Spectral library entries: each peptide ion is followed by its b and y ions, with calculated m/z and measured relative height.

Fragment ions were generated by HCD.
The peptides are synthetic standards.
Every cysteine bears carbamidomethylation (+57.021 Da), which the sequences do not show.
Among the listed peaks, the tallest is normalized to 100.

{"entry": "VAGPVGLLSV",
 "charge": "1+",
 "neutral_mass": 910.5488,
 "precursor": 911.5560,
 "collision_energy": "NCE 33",
 "ms2": {"118.086": [1, "y1"], "171.113": [16, "b2"], "205.118": [14, "y2"], "228.134": [20, "b3"], "318.202": [10, "y3"], "325.187": [84, "b4"], "424.255": [100, "b5"], "481.277": [50, "b6"], "488.308": [6, "y5"], "594.361": [83, "b7"], "684.429": [21, "y7"], "707.445": [21, "b8"], "741.451": [22, "y8"], "794.477": [7, "b9"], "812.488": [3, "y9"]}}

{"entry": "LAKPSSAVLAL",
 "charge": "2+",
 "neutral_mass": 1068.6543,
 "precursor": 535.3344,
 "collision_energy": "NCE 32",
 "ms2": {"132.102": [25, "y1"], "185.128": [18, "b2"], "203.139": [45, "y2"], "313.223": [2, "b3"], "316.223": [4, "y3"], "328.192": [6, "b7^2"], "377.727": [16, "b8^2"], "434.269": [7, "b9^2"], "469.787": [1, "b10^2"], "584.340": [2, "b6"], "655.377": [36, "b7"], "754.446": [100, "b8"], "867.530": [27, "b9"], "885.540": [2, "y9"], "938.567": [7, "b10"]}}

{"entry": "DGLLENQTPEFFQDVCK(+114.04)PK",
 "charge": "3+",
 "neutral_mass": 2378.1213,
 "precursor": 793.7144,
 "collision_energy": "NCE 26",
 "ms2": {"147.113": [5, "y1"], "173.056": [8, "b2"], "244.166": [34, "y2"], "286.140": [100, "b3"], "399.224": [20, "b4"], "486.303": [12, "y3"], "494.748": [3, "y7^2"], "528.266": [15, "b5"], "568.282": [13, "y8^2"], "641.816": [5, "y9^2"], "642.309": [10, "b6"], "646.334": [35, "y4"], "745.403": [21, "y5"], "754.864": [42, "y11^2"], "770.368": [9, "b7"], "805.388": [28, "y12^2"], "860.429": [50, "y6"], "869.417": [4, "y13^2"], "871.416": [17, "b8"], "926.438": [10, "y14^2"], "988.488": [29, "y7"], "990.960": [17, "y15^2"], "1047.502": [11, "y16^2"], "1097.511": [6, "b10"], "1135.556": [17, "y8"], "1282.625": [7, "y9"], "1411.667": [4, "y10"], "1508.720": [27, "y11"], "1609.768": [5, "y12"]}}

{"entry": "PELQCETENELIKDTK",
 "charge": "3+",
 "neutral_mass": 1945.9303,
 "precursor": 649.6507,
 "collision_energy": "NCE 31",
 "ms2": {"147.113": [13, "y1"], "227.103": [64, "b2"], "248.160": [100, "y2"], "302.687": [3, "y5^2"], "340.187": [24, "b3"], "359.229": [3, "y6^2"], "363.187": [19, "y3"], "423.750": [2, "y7^2"], "468.245": [27, "b4"], "480.772": [8, "y8^2"], "491.282": [27, "y4"], "545.293": [3, "y9^2"], "595.817": [6, "y10^2"], "604.366": [29, "y5"], "628.276": [11, "b5"], "660.338": [2, "y11^2"], "717.451": [27, "y6"], "740.353": [22, "y12^2"], "757.319": [16, "b6"], "804.383": [12, "y13^2"], "846.493": [12, "y7"], "850.396": [55, "b14^2"], "858.366": [9, "b7"], "860.925": [39, "y14^2"], "900.920": [2, "b15^2"], "925.446": [16, "y15^2"], "960.536": [16, "y8"], "987.409": [12, "b8"], "1089.579": [6, "y9"], "1101.452": [5, "b9"], "1190.626": [8, "y10"], "1230.494": [11, "b10"], "1319.669": [2, "y11"], "1343.578": [6, "b11"], "1479.700": [4, "y12"]}}

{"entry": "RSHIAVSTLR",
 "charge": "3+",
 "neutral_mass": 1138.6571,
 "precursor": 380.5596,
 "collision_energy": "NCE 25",
 "ms2": {"175.119": [5, "y1"], "191.103": [10, "b3^2"], "244.140": [1, "b2"], "247.645": [34, "b4^2"], "283.164": [45, "b5^2"], "288.179": [1, "y5^2"], "288.203": [2, "y2"], "332.698": [5, "b6^2"], "376.214": [2, "b7^2"], "381.199": [100, "b3"], "389.251": [7, "y3"], "476.283": [42, "y4"], "494.283": [7, "b4"], "565.320": [12, "b5"], "575.351": [38, "y5"], "646.388": [35, "y6"], "759.472": [2, "y7"]}}

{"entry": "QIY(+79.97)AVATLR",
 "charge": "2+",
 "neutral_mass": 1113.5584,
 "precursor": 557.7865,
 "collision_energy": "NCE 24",
 "ms2": {"175.119": [9, "y1"], "242.150": [10, "b2"], "288.203": [14, "y2"], "389.251": [44, "y3"], "437.215": [6, "y7^2"], "460.288": [100, "y4"], "485.180": [3, "b3"], "493.757": [8, "y8^2"], "556.217": [2, "b4"], "559.356": [30, "y5"], "630.393": [20, "y6"], "655.285": [2, "b5"], "873.423": [51, "y7"], "986.507": [2, "y8"]}}

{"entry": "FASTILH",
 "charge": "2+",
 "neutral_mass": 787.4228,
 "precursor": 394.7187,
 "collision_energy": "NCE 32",
 "ms2": {"156.077": [100, "y1"], "219.113": [18, "b2"], "269.161": [49, "y2"], "382.245": [8, "y3"], "483.293": [5, "y4"], "570.325": [21, "y5"], "641.362": [12, "y6"]}}

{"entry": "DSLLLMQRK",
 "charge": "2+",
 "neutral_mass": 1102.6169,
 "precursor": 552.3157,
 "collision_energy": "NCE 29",
 "ms2": {"147.113": [3, "y1"], "203.066": [12, "b2"], "303.214": [5, "y2"], "316.150": [52, "b3"], "338.202": [5, "y5^2"], "394.744": [25, "y6^2"], "429.234": [26, "b4"], "431.272": [15, "y3"], "451.286": [22, "y7^2"], "494.802": [24, "y8^2"], "542.318": [6, "b5"], "562.313": [61, "y4"], "675.397": [100, "y5"], "788.481": [58, "y6"], "901.565": [7, "y7"], "957.519": [4, "b8"]}}

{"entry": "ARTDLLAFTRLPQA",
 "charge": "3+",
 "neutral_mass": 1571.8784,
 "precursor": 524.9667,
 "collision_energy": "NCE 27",
 "ms2": {"218.114": [4, "y2"], "315.166": [32, "y3"], "335.698": [12, "b6^2"], "371.216": [10, "b7^2"], "416.737": [6, "y7^2"], "428.250": [8, "y4"], "444.220": [16, "b4"], "495.274": [3, "b9^2"], "557.304": [100, "b5"], "573.325": [52, "b10^2"], "584.352": [10, "y5"], "629.867": [72, "b11^2"], "670.388": [75, "b6"], "678.393": [3, "b12^2"], "685.399": [47, "y6"], "741.425": [61, "b7"], "742.423": [65, "b13^2"], "832.468": [53, "y7"], "888.494": [5, "b8"], "903.505": [35, "y8"]}}